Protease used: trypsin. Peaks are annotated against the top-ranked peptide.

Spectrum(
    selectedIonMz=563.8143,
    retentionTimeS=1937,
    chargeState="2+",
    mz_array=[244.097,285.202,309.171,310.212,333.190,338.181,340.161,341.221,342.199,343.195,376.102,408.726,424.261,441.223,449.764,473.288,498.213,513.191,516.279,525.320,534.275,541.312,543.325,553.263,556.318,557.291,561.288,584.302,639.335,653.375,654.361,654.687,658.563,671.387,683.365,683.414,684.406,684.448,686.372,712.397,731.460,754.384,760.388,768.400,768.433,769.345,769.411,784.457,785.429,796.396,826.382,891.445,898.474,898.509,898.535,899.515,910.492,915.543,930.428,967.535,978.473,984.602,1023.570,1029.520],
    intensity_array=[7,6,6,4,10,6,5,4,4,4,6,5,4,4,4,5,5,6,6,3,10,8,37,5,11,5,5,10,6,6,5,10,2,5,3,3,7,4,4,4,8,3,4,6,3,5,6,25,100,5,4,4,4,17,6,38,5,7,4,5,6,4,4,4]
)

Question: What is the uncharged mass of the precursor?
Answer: Take the m/z, subtract 1.00728, multiply what remains by 2, and you get 1125.614 Da.

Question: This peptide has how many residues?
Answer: It contains 9 residues.

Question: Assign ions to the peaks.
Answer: y2+ = 333.190, NQP internal = 340.161, b3+ = 342.199, y7++ = 449.764, y4-H2O+ = 525.320, y4+ = 543.325, b5+ = 584.302, y5-NH3+ = 654.361, y5+ = 671.387, y6-NH3+ = 768.400, y6+ = 785.429, y7+ = 898.509

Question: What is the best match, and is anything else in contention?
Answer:
1. DLINQPIWK 99%

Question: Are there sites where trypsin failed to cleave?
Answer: No site was missed.